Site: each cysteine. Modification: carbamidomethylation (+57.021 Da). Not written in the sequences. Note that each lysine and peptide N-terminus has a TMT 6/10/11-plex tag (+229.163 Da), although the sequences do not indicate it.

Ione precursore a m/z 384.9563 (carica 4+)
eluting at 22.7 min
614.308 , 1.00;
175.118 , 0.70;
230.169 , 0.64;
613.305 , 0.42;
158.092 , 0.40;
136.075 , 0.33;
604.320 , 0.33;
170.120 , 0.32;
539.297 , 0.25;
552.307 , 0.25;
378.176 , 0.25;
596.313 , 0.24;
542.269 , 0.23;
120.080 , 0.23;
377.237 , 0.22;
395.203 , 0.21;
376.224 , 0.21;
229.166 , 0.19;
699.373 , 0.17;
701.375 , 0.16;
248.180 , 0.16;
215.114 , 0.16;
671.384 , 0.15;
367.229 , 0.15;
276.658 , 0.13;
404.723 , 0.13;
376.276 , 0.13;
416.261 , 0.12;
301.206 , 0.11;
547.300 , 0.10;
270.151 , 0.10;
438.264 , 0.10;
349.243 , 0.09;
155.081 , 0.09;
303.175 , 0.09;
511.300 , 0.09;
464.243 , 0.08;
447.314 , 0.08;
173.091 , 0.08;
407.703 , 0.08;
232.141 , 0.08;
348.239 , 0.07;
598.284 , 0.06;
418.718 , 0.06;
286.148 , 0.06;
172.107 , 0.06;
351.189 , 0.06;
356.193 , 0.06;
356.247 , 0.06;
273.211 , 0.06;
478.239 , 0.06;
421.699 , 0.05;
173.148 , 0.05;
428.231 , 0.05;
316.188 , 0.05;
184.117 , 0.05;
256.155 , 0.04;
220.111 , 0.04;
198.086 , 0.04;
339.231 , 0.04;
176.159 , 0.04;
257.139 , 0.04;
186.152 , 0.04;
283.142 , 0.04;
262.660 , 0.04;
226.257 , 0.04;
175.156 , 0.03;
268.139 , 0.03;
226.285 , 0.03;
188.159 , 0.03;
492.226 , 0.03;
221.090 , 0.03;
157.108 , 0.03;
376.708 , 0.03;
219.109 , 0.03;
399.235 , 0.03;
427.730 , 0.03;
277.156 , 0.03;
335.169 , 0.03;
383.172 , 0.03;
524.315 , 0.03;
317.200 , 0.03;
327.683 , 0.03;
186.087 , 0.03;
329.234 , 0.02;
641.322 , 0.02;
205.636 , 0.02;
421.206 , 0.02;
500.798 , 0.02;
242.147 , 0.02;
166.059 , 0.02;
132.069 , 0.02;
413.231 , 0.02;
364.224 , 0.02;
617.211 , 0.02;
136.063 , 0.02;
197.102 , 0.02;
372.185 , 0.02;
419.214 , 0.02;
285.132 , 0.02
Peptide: HANFHPGMLQR [99%]
Chemical formula: C65[13C]4H106N21[15N]O16S; Calculated monoisotopic mass: 1535.7982 Da; Precursor error: -1.4 ppm; Intensity explained: 36%; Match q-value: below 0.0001; Protein: Krueppel-like factor 13 (KLF13, Q9Y2Y9); Residues: 249-259; Precursor neutral mass: 1535.796 Da
Fragment ions: immonium F at 120.080 | y1-H2O at 157.108 | y1-NH3 at 158.092 | y1 at 175.118 | b1^2 at 184.117 | intact tag at 230.169 | b3^2 at 276.658 | y2-NH3 at 286.148 | y2 at 303.175 | a1 at 339.231 | y6^2 at 351.189 | b1 at 367.229 | y3-NH3 at 399.235 | y3 at 416.261 | b5^2 at 418.718 | b2 at 438.264 | a3 at 524.315 | y4 at 547.300 | b3 at 552.307 | y5 at 604.320 | a4 at 671.384 | b4 at 699.373 | y6 at 701.375

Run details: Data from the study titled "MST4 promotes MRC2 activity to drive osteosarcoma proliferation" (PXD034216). Sample origin: Homo sapiens. Experimental condition: strain: SaOS-2; material: osteosarcoma cells; tmt mix: MST4 overexpression and empty vector control, three replicates each. Digestion of the proteins employed trypsin. The instrument was Orbitrap Fusion, and the fragmentation method was HCD.